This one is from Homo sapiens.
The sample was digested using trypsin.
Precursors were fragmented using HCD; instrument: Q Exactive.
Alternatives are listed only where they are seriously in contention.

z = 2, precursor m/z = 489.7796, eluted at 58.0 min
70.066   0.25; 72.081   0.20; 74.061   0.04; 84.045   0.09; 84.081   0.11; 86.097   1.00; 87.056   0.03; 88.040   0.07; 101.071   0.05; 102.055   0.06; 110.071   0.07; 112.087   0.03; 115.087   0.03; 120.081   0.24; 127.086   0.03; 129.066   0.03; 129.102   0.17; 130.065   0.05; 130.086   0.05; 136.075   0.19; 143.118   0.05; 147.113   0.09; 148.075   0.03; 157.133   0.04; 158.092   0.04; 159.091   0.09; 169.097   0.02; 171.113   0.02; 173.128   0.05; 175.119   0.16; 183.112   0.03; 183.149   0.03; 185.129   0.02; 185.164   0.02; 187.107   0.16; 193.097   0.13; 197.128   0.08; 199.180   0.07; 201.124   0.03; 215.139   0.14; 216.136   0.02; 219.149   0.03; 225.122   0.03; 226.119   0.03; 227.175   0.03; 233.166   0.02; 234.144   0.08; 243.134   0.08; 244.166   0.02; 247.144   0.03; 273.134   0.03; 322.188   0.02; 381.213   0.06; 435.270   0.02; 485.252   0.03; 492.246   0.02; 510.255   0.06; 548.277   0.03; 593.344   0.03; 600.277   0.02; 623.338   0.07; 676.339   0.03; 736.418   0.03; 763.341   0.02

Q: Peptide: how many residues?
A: The peptide is 8 residues long.

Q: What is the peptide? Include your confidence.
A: ELIIEFSK
ID confidence: high

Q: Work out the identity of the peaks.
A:
y(1): 147.113
y(2): 234.144
y(3): 381.213
y(4): 510.255
y(5): 623.338
y(6): 736.418
b(2): 243.134
y(1)-H2O: 129.102
y(1)-NH3: 130.086
y(2)-H2O: 216.136
y(4)-H2O: 492.246
b(2)-H2O: 225.122
a(1): 102.055
a(2): 215.139
int(LI-CO): 199.180
int(LI): 227.175
imm. E-H2O: 84.045
imm. K-NH3: 84.081
imm. L/I: 86.097
imm. F: 120.081

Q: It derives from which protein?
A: Epidermal growth factor receptor (EGFR, P00533), residues 963 to 970.

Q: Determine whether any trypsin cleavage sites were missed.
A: No missed sites.